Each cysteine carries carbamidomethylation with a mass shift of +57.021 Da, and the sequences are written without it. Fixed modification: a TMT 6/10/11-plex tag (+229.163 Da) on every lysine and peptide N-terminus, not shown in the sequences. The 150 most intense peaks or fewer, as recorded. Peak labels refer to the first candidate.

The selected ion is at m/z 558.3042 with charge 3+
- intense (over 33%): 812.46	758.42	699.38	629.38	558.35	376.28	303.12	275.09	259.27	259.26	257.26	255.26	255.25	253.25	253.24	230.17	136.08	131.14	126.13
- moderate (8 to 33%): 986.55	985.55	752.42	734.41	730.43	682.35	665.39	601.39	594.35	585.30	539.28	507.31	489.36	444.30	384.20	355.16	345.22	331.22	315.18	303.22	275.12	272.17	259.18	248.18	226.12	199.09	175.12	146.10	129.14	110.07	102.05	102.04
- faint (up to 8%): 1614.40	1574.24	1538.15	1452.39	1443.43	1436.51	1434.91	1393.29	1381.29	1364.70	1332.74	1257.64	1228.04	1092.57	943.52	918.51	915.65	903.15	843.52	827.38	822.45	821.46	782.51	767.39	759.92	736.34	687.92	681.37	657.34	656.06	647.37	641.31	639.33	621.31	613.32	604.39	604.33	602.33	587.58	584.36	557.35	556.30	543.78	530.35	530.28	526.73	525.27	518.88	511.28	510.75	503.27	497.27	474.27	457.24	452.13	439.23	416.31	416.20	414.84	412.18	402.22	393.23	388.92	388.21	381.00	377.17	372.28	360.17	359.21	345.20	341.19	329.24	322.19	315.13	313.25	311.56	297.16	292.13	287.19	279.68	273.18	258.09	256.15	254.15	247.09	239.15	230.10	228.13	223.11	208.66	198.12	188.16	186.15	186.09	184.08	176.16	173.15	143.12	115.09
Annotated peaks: 376.28 [y1 +K]; 507.31 [y2 +M]; 594.35 [y3 +S]; 665.39 [y4 +A]; 752.42 [y5 +S]; 331.22 [b1 +T]; 444.30 [b2 +I]; 629.38 [b4 +NA]; 758.42 [b5 +E]; 647.37 [y4-H2O]; 734.41 [y5-H2O]; 303.22 [a1]; 416.31 [a2]; 530.35 [a3]; 601.39 [a4]; 730.43 [a5]; 315.13 [internal NAE]; 102.05 [imm(E)]; 136.08 [imm(Y)]; 230.17 [intact tag]; 126.13 [reporter]; 129.14 [reporter]; 131.14 [reporter]
Candidate sequences:
1. TINAEYSASMK 99%
Monoisotopic mass: 1671.8908 Da | Error: +0.0 ppm | Share of listed intensity explained: 31% | Backbone bonds with an ion: 9 of 10 | Taxon: Mytilus galloprovincialis | Observed mass: 1671.891 Da

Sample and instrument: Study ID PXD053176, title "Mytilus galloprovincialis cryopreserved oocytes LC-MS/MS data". The sample was prepared from Mytilus galloprovincialis. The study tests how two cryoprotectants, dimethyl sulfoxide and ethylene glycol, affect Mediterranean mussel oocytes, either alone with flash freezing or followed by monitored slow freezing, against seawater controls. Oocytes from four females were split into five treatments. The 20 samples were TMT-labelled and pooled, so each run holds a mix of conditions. Recorded for this sample: material: oocytes; multiplexed conditions: seawater control, DMSO 1.5 M, ethylene glycol 1.5 M, each cryoprotectant with flash freezing or monitored slow freezing; fraction: 4. Digest: trypsin. Mass spectrometer used: LTQ Orbitrap Elite.